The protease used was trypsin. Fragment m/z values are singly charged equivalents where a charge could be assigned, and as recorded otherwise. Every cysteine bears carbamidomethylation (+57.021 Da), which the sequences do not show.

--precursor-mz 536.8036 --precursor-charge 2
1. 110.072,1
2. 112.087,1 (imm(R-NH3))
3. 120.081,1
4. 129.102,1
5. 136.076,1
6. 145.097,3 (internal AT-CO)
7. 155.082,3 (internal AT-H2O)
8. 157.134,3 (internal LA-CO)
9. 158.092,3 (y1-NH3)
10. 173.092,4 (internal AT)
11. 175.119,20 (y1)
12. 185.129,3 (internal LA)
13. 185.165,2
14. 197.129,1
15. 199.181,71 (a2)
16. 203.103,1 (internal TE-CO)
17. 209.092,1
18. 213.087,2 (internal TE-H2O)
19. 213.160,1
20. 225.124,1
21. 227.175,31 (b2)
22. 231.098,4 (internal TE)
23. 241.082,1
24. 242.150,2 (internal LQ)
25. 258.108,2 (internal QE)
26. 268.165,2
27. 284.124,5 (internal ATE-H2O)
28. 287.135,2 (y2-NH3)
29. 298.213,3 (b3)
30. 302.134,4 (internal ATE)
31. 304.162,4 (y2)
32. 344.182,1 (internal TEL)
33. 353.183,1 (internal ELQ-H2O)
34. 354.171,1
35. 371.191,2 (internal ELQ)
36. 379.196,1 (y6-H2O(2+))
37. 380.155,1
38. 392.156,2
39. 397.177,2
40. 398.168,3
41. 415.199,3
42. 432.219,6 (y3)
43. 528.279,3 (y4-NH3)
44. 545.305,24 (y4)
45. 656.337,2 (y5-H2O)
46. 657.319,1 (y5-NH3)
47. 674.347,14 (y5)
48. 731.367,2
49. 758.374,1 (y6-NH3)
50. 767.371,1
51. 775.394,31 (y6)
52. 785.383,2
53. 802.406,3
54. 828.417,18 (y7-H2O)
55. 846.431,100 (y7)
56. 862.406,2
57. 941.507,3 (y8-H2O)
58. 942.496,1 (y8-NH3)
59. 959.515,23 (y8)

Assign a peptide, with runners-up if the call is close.
ILATELQER (99%)

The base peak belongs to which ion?
The peak at m/z 846.431 is the ion y7, which here means the last 7 residues (ATELQER), charge 1+.